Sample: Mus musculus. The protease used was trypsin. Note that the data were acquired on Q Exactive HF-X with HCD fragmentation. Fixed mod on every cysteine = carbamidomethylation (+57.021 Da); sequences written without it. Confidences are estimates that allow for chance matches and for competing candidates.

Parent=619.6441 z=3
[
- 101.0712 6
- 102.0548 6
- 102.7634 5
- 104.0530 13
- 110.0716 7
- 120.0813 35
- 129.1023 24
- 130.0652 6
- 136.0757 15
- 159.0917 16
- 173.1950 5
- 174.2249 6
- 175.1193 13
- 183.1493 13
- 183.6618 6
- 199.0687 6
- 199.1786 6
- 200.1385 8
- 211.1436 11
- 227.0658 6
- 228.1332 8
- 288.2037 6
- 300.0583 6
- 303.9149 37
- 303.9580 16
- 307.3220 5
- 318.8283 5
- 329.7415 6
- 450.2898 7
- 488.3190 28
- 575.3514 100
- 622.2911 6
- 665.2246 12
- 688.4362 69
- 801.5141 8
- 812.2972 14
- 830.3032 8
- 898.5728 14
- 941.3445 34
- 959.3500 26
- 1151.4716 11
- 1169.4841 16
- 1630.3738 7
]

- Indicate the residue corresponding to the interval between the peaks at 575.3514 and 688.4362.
  Delta = 113.0848; match: leucine or isoleucine (L/I) (residue mass 113.0841).

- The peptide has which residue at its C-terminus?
  It is arginine (R).

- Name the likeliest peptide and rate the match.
  1) EDWDHFEPLLSSLLR (prob. 99%)

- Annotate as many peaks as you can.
  a1: 102.0548
H immonium: 110.0716
F immonium: 120.0813
W immonium: 159.0917
y1: 175.1193
int PL-CO: 183.1493
int PL: 211.1436
b2-H2O: 227.0658
y2: 288.2037
y4: 488.3190
y5: 575.3514
b5-H2O: 665.2246
y6: 688.4362
y7: 801.5141
b6-H2O: 812.2972
b6: 830.3032
y8: 898.5728
b7-H2O: 941.3445
b7: 959.3500
b9-H2O: 1151.4716
b9: 1169.4841

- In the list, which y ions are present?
  y1, y2, y4, y5, y6, y7 and y8.

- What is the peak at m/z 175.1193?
  That peak, m/z 175.1193, is y1: the last residue (R), charge 1+.

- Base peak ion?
  The peak at m/z 575.3514 is the ion y5, which here means the last 5 residues (SSLLR), charge 1+.